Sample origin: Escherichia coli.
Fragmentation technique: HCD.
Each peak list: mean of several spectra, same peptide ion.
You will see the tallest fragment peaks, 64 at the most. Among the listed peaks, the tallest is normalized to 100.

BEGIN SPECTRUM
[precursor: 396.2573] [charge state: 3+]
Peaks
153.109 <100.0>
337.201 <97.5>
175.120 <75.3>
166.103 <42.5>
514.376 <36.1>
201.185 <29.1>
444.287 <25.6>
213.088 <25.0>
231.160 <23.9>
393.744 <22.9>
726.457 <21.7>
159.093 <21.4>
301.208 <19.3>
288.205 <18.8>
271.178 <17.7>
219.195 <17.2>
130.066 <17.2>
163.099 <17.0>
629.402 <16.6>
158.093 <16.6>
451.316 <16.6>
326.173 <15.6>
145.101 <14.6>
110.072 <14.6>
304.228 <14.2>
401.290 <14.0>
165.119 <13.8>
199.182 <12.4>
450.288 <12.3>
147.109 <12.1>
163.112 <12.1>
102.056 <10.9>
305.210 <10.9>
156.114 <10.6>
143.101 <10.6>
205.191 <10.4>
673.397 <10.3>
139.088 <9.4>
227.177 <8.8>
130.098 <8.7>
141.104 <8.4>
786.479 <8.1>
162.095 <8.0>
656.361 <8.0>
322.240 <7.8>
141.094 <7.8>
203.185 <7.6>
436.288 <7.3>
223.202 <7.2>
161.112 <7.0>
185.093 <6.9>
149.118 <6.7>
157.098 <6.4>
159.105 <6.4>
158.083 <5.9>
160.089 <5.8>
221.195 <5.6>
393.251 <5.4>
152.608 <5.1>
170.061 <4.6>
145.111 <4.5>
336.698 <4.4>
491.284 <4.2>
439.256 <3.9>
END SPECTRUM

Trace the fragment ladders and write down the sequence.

The precursor ion at m/z 396.2573 carries charge 3+, so its neutral mass is 1185.750 Da.

Starting from water plus a proton (19.018), the y series reads from the C-terminus:
y1 175.120: +156.102 = R
y2 288.205: +113.085 = L/I
y3 401.290: +113.085 = L/I
y4 514.376: +113.086 = L/I
y5 629.402: +115.026 = D
y6 726.457: +97.055 = P
End of the y ladder to MH+: 460.30 = R with the terminal +304.21

b ladder, starting at 1.007 for a proton, read from the N-terminus:
b? 673.397: +672.390 = an open gap
b? 786.479: +113.082 = L/I
Step from the last b ion to MH+ less water: 382.27 = an open gap

Calculated mass 1185.750 Da; matched peptide [iTRAQ8plex]-RPDLIIR. Caveat: nothing in these steps tells L from I.

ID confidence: almost certain
Labelled peaks:
y1-NH3 158.09
y1 175.12
b1++ 231.16
y2-NH3 271.18
y2 288.21
whole tag 305.21
internal-PDL 326.17
b3++ 337.20
b4++ 393.74
y3 401.29
internal-PDLI 439.26
b5++ 450.29
y4 514.38
y5 629.40
b3 673.40
y6 726.46
b4 786.48